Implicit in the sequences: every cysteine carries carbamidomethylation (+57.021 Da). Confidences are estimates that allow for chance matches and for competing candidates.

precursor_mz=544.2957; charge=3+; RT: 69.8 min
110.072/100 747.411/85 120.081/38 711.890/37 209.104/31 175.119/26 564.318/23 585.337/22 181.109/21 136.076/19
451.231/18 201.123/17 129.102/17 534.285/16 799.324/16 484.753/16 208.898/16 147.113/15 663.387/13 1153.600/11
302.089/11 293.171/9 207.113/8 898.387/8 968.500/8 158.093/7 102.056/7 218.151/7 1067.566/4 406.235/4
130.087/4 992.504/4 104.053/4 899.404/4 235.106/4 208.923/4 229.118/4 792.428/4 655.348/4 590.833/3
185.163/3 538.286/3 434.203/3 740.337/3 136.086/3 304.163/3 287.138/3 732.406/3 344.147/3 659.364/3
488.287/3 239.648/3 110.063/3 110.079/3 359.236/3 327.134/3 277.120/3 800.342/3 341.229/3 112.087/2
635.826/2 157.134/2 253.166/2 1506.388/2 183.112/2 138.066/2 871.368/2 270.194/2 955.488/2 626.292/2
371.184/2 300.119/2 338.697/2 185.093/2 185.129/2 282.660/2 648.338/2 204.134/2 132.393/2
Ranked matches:
1) HALRPTYEVLFER | almost certain, 99%
Modifications: none
Molecular formula: C75H115N21O20
Precursor mass error: +1.6 ppm
Intensity explained: 72%
Bond coverage: 11 of 12
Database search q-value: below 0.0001
Precursor neutral mass: 1629.865 Da
Order taken from the database: P5-T6
Annotation:
175.12 → y1
304.16 → y2
451.23 → y3
564.32 → y4
282.66 → y4^2
663.39 → y5
792.43 → y6
955.49 → y7
1153.60 → y9
655.35 → y10^2
711.89 → y11^2
747.41 → y12^2
209.10 → b2
239.65 → b4^2
338.70 → b6^2
968.50 → b8
484.75 → b8^2
1067.57 → b9
534.29 → b9^2
590.83 → b10^2
158.09 → y1-17
287.14 → y2-17
434.20 → y3-17
659.36 → b6-17
181.11 → a2
538.29 → p-18^3
157.13 → internal AL-28
185.13 → internal AL
201.12 → internal EV-28
229.12 → internal EV
270.19 → internal LR
277.12 → internal FE
341.23 → internal ALR
102.06 → imm. E
110.07 → imm. H
112.09 → imm. R-17
120.08 → imm. F
136.08 → imm. Y

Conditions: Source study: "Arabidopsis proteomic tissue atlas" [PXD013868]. Sampled organism(s): Arabidopsis thaliana. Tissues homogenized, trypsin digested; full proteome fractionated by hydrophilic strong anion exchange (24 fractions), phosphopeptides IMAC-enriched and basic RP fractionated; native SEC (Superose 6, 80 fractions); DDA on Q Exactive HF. Sample details: strain: Columbia-0; genotype: wild type. Cleaved with trypsin. The instrument was Q Exactive HF, and the fragmentation method was HCD.